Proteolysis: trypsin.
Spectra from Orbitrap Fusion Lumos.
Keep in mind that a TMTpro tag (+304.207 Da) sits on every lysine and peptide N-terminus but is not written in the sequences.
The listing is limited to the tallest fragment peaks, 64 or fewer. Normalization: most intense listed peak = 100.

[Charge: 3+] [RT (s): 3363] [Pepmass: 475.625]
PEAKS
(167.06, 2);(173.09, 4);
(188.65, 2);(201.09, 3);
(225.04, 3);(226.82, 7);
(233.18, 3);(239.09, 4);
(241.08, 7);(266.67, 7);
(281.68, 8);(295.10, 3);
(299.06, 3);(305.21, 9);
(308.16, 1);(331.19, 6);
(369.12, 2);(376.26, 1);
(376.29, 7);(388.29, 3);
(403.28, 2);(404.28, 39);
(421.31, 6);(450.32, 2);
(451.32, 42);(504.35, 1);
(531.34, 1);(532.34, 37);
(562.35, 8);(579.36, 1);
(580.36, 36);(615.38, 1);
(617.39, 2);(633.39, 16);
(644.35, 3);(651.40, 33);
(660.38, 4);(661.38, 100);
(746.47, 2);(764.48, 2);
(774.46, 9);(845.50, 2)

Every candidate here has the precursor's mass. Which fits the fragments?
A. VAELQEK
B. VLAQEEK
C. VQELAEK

The answer is C. The number of matched b and y ions is 4 for A, 4 for B and 9 for C.

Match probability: 0.99
What each peak is: 451.32 (y(1) +K) | 580.36 (y(2) +E) | 651.40 (y(3) +A) | 764.48 (y(4) +L) | 404.28 (b(1) +V) | 532.34 (b(2) +Q) | 661.38 (b(3) +E) | 774.46 (b(4) +L) | 845.50 (b(5) +A) | 562.35 (y(2)-H2O) | 281.68 (y(2)-H2O++) | 746.47 (y(4)-H2O) | 644.35 (b(3)-NH3) | 376.29 (a(1)) | 504.35 (a(2)) | 633.39 (a(3)) | 173.09 (internal AE-CO) | 201.09 (internal AE) | 305.21 (tag ion)